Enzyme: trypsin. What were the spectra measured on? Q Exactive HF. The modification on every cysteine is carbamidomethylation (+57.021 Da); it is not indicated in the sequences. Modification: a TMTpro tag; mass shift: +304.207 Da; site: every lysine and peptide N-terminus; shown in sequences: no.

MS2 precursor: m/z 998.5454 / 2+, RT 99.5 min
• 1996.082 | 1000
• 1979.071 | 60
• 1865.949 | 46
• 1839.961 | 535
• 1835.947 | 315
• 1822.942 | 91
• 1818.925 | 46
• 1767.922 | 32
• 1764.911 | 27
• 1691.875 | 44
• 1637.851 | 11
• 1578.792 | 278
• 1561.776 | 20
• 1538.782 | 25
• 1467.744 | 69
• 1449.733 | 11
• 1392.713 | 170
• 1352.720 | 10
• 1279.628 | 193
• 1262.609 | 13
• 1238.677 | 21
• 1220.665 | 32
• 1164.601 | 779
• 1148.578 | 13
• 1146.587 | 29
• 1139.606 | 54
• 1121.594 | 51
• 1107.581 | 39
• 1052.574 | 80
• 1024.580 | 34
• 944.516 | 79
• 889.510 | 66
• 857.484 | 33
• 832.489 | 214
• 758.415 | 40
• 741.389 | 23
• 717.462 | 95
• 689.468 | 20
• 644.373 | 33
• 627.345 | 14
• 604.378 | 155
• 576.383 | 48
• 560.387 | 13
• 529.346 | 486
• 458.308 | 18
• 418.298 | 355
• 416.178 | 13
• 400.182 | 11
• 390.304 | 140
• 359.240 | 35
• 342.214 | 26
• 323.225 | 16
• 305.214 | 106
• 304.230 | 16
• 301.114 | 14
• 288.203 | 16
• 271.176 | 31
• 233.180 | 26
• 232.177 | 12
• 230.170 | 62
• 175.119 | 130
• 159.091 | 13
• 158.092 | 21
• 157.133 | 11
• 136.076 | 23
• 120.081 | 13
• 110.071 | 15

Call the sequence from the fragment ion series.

The neutral mass of the precursor (m/z 998.5454, 2+) is 1995.076 Da.

y ladder, read from the C-terminal end, beginning with water plus a proton (19.018):
y1 175.119: +156.101 = R
y2 288.203: +113.084 = L/I
y3 359.240: +71.037 = A
y4 458.308: +99.068 = V
y5 529.346: +71.038 = A
y6 644.373: +115.027 = D
y7 758.415: +114.042 = N
y8 857.484: +99.069 = V
y9 944.516: +87.032 = S
y10 1107.581: +163.065 = Y
y11 1164.601: +57.020 = G
y12 1279.628: +115.027 = D
y13 1392.713: +113.085 = L/I
y14 1578.792: +186.079 = W
From the final y ion to the whole peptide (MH+): 417.29 = L/I with the terminal +304.21

b series | from N-terminus | start H+ (1.007):
b1 418.298: +417.291 = L/I with the terminal +304.21
b2 604.378: +186.080 = W
b3 717.462: +113.084 = L/I
b4 832.489: +115.027 = D
b5 889.510: +57.021 = G
b6 1052.574: +163.064 = Y
b7 1139.606: +87.032 = S
b8 1238.677: +99.071 = V
b9 1352.720: +114.043 = N
b10 1467.744: +115.024 = D
b11 1538.782: +71.038 = A
b12 1637.851: +99.069 = V
MH+ less water exceeds the last b ion by 340.22, corresponding to a gap (residues unknown)

The peptide matched here is LWLDGYSVNDAVALR; its mass is calculated as 1995.075 Da. The masses do not tell L from I, so that choice is not read from the ladders.

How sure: 99%
Assigned peaks: y1 at 175.119 | y2 at 288.203 | y3 at 359.240 | y4 at 458.308 | y5 at 529.346 | y6 at 644.373 | y7 at 758.415 | y8 at 857.484 | y9 at 944.516 | y10 at 1107.581 | y11 at 1164.601 | y12 at 1279.628 | y13 at 1392.713 | y14 at 1578.792 | b1 at 418.298 | b2 at 604.378 | b3 at 717.462 | b4 at 832.489 | b5 at 889.510 | b6 at 1052.574 | b7 at 1139.606 | b8 at 1238.677 | b9 at 1352.720 | b10 at 1467.744 | b11 at 1538.782 | b12 at 1637.851 | y1-NH3 at 158.092 | y2-NH3 at 271.176 | y3-NH3 at 342.214 | y6-NH3 at 627.345 | y7-NH3 at 741.389 | y11-H2O at 1146.587 | y12-NH3 at 1262.609 | y14-NH3 at 1561.776 | b7-H2O at 1121.594 | b8-H2O at 1220.665 | b10-H2O at 1449.733 | b13-NH3 at 1691.875 | a1 at 390.304 | a2 at 576.383 | a3 at 689.468 | a6 at 1024.580 | precursor at 1996.082 | int. NDA at 301.114 | int. VNDA at 400.182 | int. SVND at 416.178 | Imm-Y at 136.076 | Imm-W at 159.091 | intact tag at 305.214